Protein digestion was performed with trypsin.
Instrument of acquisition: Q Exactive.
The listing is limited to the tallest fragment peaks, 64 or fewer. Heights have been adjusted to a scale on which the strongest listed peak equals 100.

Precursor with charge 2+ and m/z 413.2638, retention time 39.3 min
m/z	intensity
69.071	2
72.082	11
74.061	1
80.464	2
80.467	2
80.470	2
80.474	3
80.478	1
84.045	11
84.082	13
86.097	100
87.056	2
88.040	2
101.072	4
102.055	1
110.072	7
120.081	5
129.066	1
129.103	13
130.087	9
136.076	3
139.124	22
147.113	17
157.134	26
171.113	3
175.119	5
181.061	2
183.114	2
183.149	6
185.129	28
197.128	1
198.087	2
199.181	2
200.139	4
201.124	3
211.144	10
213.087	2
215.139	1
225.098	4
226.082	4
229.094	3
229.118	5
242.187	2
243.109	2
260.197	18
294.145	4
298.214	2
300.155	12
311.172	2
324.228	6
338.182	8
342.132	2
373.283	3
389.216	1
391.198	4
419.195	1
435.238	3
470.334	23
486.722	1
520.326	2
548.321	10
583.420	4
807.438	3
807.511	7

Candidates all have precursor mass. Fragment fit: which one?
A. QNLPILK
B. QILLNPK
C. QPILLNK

A (QNLPILK). b and y ion matches: 6 for A, 1 for B and 1 for C.

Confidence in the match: secure, 99%
Ions assigned: y1 (147.11), y2 (260.20), y3 (373.28), y4 (470.33), y5 (583.42), b2 (243.11), y1-H2O (129.10), y1-NH3 (130.09), y2-H2O (242.19), b2-H2O (225.10), b2-NH3 (226.08), b3-H2O (338.18), b4-H2O (435.24), b5-H2O (548.32), a1 (101.07), internal LP-CO (183.15), internal LP (211.14), internal LPI (324.23), imm(Q-NH3) (84.05), imm(K-NH3) (84.08), imm(L/I) (86.10), imm(N) (87.06)